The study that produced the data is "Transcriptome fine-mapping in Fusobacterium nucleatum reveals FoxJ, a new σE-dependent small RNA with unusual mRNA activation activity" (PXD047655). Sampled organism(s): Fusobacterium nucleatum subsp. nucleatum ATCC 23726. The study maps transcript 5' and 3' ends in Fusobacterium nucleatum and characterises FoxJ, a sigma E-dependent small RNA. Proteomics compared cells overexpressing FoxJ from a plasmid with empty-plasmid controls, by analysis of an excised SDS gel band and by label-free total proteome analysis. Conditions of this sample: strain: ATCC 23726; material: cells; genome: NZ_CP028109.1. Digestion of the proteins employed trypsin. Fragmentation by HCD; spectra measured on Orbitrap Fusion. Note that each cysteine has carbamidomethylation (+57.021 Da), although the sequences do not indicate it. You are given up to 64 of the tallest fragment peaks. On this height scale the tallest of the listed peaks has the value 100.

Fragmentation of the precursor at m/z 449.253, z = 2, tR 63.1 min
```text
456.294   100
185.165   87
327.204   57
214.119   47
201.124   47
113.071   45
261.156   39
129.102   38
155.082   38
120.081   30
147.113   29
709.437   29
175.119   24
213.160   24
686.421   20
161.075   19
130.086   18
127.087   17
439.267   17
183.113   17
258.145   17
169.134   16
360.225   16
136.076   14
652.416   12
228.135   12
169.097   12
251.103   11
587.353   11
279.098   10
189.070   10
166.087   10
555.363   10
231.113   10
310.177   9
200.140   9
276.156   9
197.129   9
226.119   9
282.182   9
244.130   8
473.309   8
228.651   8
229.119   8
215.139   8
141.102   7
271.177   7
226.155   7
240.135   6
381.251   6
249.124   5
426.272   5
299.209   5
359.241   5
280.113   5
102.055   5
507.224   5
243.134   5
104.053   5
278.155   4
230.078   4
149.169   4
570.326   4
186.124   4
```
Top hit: GMGPVPAIR
Confidence: 99%
Could also be: none
Chemical formula: C39H68N12O10S | Calculated monoisotopic mass: 896.4902 Da | Explained intensity: 24% | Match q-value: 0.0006 | Protein: Acetyl-CoA C-acetyltransferase (atoB, D5RE94) | Location: 290-298 | Precursor neutral mass: 896.491 Da | Termini: one end was not made by the enzyme | Stretches of unproven order: G1-M2, A7-I8
Peaks accounted for:
ion	m/z
y(1)	175.119
y(3)	359.241
y(4)	456.294
y(4) 2+	228.651
y(5)	555.363
y(6)	652.416
y(7)	709.437
b(2)	189.070
y(2)-NH3	271.177
y(4)-NH3	439.267
a(2)	161.075
int. PAI	282.182
int. VPAI	381.251
immonium M	104.053